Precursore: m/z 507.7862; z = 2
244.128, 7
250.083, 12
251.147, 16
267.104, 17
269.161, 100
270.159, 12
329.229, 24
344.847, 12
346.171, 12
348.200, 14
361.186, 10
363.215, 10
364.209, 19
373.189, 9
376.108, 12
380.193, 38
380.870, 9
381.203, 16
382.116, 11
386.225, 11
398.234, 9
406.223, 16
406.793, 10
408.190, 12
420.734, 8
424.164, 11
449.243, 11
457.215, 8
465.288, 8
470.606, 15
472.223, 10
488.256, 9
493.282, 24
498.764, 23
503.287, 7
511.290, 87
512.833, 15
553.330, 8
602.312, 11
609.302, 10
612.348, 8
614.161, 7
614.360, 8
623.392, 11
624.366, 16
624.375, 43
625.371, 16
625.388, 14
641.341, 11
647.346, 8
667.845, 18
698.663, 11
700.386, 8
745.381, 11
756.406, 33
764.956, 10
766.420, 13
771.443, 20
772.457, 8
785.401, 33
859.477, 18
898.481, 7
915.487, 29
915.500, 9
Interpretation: VGSFLLEHL
ID confidence: confident
Runners-up: none
Modified residues: none | Molecular formula: C48H75N11O13 | Monoisotopic mass: 1013.5546 Da | Precursor mass error: +3.2 ppm | Explained intensity: 35% | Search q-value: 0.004
Peak identities:
m/z 244.128: b3
m/z 269.161: y2
m/z 373.189: b4-H2O
m/z 380.193: y3-H2O
m/z 386.225: y6²⁺
m/z 420.734: y7-H2O²⁺
m/z 449.243: y8-H2O²⁺
m/z 493.282: y4-H2O
m/z 503.287: int FLLE
m/z 511.290: y4
m/z 624.375: y5
m/z 771.443: y6
m/z 915.500: y8

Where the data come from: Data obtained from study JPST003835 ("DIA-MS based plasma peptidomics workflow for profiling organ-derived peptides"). The sample was obtained from Mus musculus. Sample conditions: material: plasma; extract: endogenous peptide extract. Enzyme: none (no digestion step). The data come from timsTOF HT.